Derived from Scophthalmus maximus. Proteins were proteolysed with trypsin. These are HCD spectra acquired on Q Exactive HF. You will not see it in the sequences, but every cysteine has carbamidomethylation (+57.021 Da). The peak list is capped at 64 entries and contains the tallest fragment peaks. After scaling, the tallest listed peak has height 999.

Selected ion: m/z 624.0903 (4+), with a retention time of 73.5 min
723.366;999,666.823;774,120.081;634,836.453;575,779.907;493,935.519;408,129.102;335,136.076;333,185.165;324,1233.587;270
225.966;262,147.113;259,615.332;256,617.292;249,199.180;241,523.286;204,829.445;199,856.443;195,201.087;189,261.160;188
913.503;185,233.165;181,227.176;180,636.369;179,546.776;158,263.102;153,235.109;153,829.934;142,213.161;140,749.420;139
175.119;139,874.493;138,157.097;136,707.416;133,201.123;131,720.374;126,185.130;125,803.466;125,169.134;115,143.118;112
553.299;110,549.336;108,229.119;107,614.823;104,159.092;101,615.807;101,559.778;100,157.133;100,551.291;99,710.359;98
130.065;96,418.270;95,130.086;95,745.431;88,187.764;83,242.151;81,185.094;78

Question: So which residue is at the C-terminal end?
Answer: K = lysine.

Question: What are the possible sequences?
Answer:
* SPPQLIAEVILVDDFSDKEHLK, 0.90

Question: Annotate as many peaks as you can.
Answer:
| m/z | ion |
|---|---|
| 147.113 | y1 |
| 856.443 | y7 |
| 559.778 | y9++ |
| 1233.587 | y10 |
| 617.292 | y10++ |
| 666.823 | y11++ |
| 723.366 | y12++ |
| 779.907 | y13++ |
| 829.445 | y14++ |
| 553.299 | y14+++ |
| 185.094 | b2 |
| 523.286 | b5 |
| 636.369 | b6 |
| 707.416 | b7 |
| 836.453 | b8 |
| 935.519 | b9 |
| 129.102 | y1-H2O |
| 130.086 | y1-NH3 |
| 157.097 | a2 |
| 157.133 | IA-CO internal |
| 185.130 | IA internal |
| 185.165 | VI-CO internal |
| 199.180 | LI-CO internal |
| 201.087 | AE internal |
| 201.123 | EV-CO internal |
| 213.161 | VI internal |
| 227.176 | LI internal |
| 229.119 | EV internal |
| 235.109 | FS internal |
| 242.151 | QL internal |
| 263.102 | DF internal |
| 120.081 | F immonium |

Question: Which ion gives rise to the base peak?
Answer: Identity of m/z 723.366: y12++ - the last 12 residues (LVDDFSDKEHLK), charge 2+.